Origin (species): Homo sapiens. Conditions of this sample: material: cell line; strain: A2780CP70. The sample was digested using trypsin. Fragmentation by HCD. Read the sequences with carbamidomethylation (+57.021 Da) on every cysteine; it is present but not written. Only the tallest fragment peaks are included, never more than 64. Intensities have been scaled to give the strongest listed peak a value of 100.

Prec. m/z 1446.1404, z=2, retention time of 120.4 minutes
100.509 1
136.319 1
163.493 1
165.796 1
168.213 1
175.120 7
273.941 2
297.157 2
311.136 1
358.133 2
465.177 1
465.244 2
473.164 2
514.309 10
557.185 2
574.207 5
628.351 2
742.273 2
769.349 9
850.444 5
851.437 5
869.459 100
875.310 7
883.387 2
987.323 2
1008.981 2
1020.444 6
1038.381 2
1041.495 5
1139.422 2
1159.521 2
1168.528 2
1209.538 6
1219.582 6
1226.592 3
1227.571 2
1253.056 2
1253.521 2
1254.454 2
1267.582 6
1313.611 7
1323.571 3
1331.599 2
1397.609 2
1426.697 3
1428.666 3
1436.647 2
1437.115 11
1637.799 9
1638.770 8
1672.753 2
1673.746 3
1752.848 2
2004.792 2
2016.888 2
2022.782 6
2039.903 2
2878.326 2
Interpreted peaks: 175.12 y1; 514.31 y4; 628.35 y5; 869.46 y8; 1041.50 y10; 1226.59 y12; 1313.61 y13; 1426.70 y14; 1637.80 y16; 1752.85 y17; 1008.98 y19^2+; 1159.52 y21^2+; 1267.58 y23^2+; 1331.60 y24^2+; 358.13 b3; 473.16 b4; 574.21 b5; 875.31 b7; 1038.38 b8; 1139.42 b9; 1254.45 b10; 2022.78 b18; 851.44 y8-18; 1209.54 y12-17; 557.19 b5-17; 742.27 b6-18; 2004.79 b18-18; 1437.12 prec-18^2+; 465.18 internal WDY
Proposed peptide: NDQDTWDYTN(+0.98)PNLSGQGDPGSNPNKR (80%); else NDQDTWDYTNPN(+0.98)LSGQGDPGSNPNKR (5%); else other (15%)
Source protein: Heterogeneous nuclear ribonucleoprotein L (HNRNPL, P14866)
Protein positions: 278-303
Precursor neutral mass: 2890.266 Da